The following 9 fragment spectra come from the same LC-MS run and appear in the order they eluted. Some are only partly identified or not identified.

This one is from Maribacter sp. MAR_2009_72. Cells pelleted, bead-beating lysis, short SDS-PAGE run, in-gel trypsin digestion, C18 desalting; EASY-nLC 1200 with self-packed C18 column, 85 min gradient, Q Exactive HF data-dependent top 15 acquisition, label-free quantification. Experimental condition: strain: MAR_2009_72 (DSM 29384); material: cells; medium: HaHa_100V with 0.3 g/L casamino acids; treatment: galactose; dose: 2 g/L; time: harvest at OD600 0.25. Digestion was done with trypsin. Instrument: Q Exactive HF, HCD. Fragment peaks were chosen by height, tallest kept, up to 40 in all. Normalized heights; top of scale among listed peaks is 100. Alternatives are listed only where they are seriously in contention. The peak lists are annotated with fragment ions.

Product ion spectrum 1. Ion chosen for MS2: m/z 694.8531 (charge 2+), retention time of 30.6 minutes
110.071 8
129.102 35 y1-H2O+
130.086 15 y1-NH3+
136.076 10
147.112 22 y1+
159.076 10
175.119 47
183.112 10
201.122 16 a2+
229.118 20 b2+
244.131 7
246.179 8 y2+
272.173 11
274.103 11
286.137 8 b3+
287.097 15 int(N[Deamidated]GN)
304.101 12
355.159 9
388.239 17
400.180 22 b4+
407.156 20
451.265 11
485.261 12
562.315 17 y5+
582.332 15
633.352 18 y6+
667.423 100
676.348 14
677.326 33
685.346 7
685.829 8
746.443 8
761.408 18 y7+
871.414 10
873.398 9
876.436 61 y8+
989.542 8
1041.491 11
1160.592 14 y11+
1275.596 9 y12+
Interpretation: IN[Deamidated]GNIDQASQTVK (prob. 98%)
Calculated monoisotopic mass: 1387.6943 Da
Error: -1.9 ppm
Cleavages seen: 10 of 12
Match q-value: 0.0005
Measured neutral mass: 1387.692 Da

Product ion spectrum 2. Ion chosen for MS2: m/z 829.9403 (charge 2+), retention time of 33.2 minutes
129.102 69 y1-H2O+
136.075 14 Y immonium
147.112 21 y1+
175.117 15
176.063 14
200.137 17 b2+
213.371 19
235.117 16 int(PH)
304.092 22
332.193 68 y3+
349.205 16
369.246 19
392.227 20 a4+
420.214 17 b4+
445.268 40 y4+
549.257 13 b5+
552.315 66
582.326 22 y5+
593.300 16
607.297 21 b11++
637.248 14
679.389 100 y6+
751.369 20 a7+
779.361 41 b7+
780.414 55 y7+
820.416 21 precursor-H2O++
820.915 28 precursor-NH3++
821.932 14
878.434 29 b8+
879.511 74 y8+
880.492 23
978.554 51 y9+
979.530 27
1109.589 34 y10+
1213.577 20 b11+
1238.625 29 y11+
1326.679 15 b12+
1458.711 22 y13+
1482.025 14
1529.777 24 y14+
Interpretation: KAGYEMVVTPHIGQK as its M+1 isotope (prob. 99%)
Calculated monoisotopic mass: 1656.8658 Da
Cleavages seen: 12 of 14
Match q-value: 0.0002
Measured neutral mass: 1657.866 Da (M+1 peak)

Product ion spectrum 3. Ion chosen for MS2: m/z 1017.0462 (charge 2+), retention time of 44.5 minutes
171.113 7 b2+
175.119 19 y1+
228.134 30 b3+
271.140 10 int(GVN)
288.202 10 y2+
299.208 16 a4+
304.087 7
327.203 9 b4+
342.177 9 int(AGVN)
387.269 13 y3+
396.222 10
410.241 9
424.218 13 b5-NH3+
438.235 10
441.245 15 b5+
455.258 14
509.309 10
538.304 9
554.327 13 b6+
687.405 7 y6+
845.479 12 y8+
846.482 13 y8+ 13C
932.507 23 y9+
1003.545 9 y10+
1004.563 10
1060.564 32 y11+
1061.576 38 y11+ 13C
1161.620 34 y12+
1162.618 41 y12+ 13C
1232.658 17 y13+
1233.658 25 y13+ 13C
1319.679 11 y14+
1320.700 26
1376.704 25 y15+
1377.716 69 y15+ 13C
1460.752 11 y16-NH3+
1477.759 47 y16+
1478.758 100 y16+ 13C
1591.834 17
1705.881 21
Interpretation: VAGVNITGSATGASGTSNVVIR as its M+2 isotope (prob. 99%)
Calculated monoisotopic mass: 2030.0756 Da
Cleavages seen: 17 of 21
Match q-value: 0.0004
Measured neutral mass: 2032.078 Da (M+2 peak)

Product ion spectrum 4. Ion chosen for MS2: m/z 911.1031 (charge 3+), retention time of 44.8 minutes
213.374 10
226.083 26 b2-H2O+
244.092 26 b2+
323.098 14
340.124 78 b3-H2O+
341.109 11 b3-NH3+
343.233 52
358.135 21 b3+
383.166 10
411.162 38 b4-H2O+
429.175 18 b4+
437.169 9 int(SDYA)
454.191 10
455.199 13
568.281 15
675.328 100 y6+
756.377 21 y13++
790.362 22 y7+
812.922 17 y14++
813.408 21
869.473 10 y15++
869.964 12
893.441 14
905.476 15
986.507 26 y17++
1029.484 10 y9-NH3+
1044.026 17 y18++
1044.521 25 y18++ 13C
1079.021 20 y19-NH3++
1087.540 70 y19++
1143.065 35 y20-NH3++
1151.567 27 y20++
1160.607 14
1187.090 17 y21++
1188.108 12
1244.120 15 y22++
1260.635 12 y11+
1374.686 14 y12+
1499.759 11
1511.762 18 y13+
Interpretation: ENNAQSDYAIIHNTLQKDPTNSEK as its M+1 isotope (prob. 99%)
Calculated monoisotopic mass: 2729.2893 Da
Cleavages seen: 13 of 23
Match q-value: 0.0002
Measured neutral mass: 2730.287 Da (M+1 peak)

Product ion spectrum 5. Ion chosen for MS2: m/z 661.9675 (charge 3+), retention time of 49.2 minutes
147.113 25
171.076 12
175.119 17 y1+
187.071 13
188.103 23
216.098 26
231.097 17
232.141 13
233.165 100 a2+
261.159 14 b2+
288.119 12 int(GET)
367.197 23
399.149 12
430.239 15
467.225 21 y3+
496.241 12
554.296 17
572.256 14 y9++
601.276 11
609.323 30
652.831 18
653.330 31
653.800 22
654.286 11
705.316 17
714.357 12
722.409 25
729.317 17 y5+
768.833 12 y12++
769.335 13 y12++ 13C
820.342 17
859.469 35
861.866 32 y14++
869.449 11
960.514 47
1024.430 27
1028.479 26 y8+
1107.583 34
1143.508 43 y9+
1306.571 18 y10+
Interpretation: FIGETEYN[Deamidated]GNKFDYER as its M+1 isotope (prob. 75%)
Measured neutral mass: 1982.881 Da (M+1 peak)

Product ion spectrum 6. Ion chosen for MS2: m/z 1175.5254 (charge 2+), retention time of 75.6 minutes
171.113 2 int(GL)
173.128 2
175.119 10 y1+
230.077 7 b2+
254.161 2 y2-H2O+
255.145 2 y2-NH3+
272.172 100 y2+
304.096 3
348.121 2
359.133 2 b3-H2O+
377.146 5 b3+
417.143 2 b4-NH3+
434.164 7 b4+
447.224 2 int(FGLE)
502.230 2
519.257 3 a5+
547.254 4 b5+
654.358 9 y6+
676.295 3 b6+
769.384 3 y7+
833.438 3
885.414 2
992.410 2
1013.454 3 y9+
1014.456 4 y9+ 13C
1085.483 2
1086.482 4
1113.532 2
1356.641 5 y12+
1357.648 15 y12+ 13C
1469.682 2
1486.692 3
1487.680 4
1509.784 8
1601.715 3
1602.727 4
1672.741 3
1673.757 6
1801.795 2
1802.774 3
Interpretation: NDFGLEADEPFVEDDGPLDPR as its M+3 isotope (prob. 99%)
Calculated monoisotopic mass: 2346.0288 Da
Cleavages seen: 11 of 20
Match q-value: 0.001
Measured neutral mass: 2349.036 Da (M+3 peak)

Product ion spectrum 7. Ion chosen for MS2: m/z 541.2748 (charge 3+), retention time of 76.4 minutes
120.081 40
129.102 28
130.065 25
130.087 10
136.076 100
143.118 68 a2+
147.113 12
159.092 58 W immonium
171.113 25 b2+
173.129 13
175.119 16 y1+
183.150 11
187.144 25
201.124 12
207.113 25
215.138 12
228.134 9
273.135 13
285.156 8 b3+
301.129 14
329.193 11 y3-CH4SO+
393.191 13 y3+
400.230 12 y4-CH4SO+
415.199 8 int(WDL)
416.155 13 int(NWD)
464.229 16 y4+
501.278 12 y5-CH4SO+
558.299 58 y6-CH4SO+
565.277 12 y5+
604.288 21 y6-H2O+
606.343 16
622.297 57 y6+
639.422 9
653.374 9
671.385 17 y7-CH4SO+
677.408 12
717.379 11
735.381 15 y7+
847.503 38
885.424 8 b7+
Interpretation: GLNWDLWLGTAAM[Oxidation]R as its M+2 isotope (prob. 99%)
Calculated monoisotopic mass: 1618.7926 Da
Cleavages seen: 8 of 13
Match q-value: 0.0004
Measured neutral mass: 1620.803 Da (M+2 peak)

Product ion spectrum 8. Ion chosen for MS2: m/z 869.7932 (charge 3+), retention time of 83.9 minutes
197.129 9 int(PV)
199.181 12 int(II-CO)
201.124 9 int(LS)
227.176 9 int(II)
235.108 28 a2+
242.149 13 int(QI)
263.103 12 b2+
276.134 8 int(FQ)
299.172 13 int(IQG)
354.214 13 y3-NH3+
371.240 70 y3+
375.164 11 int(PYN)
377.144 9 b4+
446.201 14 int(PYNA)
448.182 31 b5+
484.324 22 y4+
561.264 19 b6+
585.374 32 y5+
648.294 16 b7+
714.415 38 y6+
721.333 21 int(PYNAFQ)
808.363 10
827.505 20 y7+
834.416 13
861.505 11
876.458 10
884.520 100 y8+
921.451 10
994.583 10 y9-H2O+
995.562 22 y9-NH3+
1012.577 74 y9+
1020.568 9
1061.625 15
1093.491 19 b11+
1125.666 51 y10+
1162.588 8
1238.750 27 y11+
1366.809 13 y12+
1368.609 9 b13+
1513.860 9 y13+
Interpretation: DFGGALSPYNAFQIIQGLETLPVR as its M+1 isotope (prob. 99%)
Calculated monoisotopic mass: 2605.3540 Da
Cleavages seen: 16 of 23
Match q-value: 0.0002
Measured neutral mass: 2606.358 Da (M+1 peak)

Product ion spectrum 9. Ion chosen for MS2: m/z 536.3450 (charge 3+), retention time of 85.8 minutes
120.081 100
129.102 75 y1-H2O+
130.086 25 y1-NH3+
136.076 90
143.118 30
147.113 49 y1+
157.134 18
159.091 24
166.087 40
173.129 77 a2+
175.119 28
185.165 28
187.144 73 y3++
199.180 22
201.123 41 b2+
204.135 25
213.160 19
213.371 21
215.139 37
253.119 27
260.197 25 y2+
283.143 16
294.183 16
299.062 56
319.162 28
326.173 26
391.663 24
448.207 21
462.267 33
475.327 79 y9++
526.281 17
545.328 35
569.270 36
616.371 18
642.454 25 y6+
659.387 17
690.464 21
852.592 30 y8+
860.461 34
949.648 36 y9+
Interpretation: SIEITIPPLGIVIIK as its M+1 isotope (prob. 99%)
Calculated monoisotopic mass: 1605.0117 Da
Cleavages seen: 7 of 14
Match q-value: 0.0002
Measured neutral mass: 1606.013 Da (M+1 peak)